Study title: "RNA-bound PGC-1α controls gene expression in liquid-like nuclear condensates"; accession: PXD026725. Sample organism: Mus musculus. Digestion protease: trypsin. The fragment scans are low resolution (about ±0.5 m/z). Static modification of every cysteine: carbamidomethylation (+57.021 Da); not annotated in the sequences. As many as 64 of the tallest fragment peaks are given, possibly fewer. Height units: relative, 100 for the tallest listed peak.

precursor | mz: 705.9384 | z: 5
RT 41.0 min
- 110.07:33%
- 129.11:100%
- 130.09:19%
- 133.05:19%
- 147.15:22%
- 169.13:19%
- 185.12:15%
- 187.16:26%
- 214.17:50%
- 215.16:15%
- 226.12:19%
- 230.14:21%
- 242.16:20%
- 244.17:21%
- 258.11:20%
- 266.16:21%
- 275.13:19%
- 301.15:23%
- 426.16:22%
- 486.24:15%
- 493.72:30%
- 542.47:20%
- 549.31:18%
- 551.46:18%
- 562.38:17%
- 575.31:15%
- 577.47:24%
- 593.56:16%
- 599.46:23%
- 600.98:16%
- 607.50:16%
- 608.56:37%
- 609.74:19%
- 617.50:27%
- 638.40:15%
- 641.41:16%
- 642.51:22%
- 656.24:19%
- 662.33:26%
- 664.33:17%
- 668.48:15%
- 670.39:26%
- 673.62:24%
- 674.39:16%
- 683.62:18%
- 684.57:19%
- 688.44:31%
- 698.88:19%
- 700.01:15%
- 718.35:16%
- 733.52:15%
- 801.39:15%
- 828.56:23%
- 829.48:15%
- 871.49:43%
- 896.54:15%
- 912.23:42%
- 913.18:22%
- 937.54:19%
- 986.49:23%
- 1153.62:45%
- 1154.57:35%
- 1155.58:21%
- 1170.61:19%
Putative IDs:
  CNKTLTPGGHAEHDGKPFCHKPCYATLFGPK (prob. 0.90)
Modifications: only the fixed ones
Elemental formula: C155H233N45O44S3
Theoretical neutral mass: 3524.6540 Da
Error: +0.5 ppm
Share of listed intensity explained: 40%
Bond coverage: 12 of 30
From protein: Cysteine-rich protein 2 (Crip2, Q9DCT8)
Residues: 35-65
Species: Mus musculus
Ions assigned: 110.07 -> H immonium, 129.11 -> y1-H2O, 133.05 -> a1, 147.15 -> y1, 226.12 -> y2-H2O, 244.17 -> y2, 258.11 -> b2-NH3, 275.13 -> b2, 301.15 -> y3, 486.24 -> b4-H2O, 577.47 -> y10++, 608.56 -> y15+++, 617.50 -> b5, 641.41 -> y11++, 662.33 -> y6, 718.35 -> b6, 733.52 -> y7, 896.54 -> y8, 912.23 -> y15++, 1153.62 -> y10, 1154.57 -> y10 M+1